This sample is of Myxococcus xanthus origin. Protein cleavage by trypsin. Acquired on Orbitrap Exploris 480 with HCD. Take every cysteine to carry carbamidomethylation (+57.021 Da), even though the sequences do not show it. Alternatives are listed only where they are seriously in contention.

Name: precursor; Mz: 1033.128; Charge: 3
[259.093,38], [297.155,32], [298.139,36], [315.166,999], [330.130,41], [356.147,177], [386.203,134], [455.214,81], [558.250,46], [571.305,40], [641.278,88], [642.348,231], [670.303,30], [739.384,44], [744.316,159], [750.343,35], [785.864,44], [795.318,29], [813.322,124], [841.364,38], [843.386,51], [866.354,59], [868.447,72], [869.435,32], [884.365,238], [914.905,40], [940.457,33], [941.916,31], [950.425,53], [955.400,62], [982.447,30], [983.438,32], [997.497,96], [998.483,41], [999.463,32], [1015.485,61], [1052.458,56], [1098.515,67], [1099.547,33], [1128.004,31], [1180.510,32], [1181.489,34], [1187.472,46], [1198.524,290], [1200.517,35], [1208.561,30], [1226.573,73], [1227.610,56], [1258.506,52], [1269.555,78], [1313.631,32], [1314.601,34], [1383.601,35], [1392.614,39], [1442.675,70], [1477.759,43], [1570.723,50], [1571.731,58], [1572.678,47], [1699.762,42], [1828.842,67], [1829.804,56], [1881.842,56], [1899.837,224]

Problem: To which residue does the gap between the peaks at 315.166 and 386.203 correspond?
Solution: The difference is 71.037, which corresponds to alanine (A), residue mass 71.037.

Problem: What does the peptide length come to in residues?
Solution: The peptide has 30 residues.

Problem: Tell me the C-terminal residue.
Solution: Glutamine, symbol Q.

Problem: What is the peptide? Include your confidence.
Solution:
- DVIKDAPEETQSEGAEEAPEEVGEGDAPAQ: high

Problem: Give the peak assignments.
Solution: 315.17 y3, 1198.52 y12, 642.35 b6, 1899.84 b18, 356.15 internal PEE, 744.32 y8, 386.20 y4, 997.50 b9, 641.28 internal PEEVGE, 455.21 internal PEEV, 1269.56 y13, 1226.57 b11, 868.45 b8, 1442.68 b13, 1828.84 b17, 1098.52 b10, 955.40 y10-NH3, 1571.73 b15 iso1, 1881.84 b18-H2O, 950.43 b18^2, 843.39 y9, 1570.72 b15, 558.25 y6, 739.38 b7, 785.86 b15^2, 1699.76 b16, 330.13 internal AEE, 571.31 b5, 914.91 b17^2, 259.09 internal EE, 298.14 y3-NH3, 750.34 b14^2, 1383.60 b27-NH3^2, 1181.49 y12-NH3, 1313.63 b12, 1180.51 y12-H2O, 297.16 y3-H2O, 1128.00 b21^2, 941.92 b18-NH3^2, 1208.56 b11-H2O